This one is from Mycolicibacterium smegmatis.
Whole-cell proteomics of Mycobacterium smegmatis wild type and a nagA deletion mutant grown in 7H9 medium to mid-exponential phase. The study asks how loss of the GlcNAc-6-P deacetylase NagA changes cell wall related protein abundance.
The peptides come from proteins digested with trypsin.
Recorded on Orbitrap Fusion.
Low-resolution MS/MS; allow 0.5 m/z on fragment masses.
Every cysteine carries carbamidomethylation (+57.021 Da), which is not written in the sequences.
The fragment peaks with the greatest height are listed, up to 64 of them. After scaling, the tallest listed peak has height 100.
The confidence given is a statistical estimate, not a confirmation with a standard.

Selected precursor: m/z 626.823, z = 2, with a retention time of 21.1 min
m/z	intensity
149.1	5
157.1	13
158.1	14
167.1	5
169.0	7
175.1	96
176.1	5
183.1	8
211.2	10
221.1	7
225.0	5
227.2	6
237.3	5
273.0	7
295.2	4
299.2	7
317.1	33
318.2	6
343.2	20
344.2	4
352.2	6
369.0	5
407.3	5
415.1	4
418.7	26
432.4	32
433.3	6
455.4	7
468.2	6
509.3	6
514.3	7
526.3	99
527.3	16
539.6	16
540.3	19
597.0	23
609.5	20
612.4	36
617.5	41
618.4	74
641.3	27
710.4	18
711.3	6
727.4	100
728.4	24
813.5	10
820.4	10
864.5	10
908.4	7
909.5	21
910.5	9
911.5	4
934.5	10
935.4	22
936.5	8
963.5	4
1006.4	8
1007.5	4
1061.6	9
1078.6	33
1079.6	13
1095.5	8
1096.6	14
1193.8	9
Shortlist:
1. RAVLGDDHVDR, probability 0.99
PTMs: none; Elemental formula: C51H85N19O18; Monoisotopic mass: 1251.6320 Da; Intensity explained: 58%; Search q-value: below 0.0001; Taxon: Mycolicibacterium smegmatis
Peak labels:
157.1 y1-H2O
158.1 y1-NH3
175.1 y1
211.2 b2-NH3
299.2 a3
407.3 y7 2+
509.3 y4-NH3
526.3 y4
527.3 y4 13C
612.4 b6
617.5 prec-H2O 2+
641.3 y5
710.4 b7-NH3
711.3 b7-NH3 13C
727.4 b7
728.4 b7 13C
813.5 y7
864.5 b8
908.4 y8-H2O
909.5 y8-NH3
910.5 y8-NH3 13C
963.5 b9
1061.6 b10-NH3
1078.6 b10
1079.6 b10 13C
1096.6 y10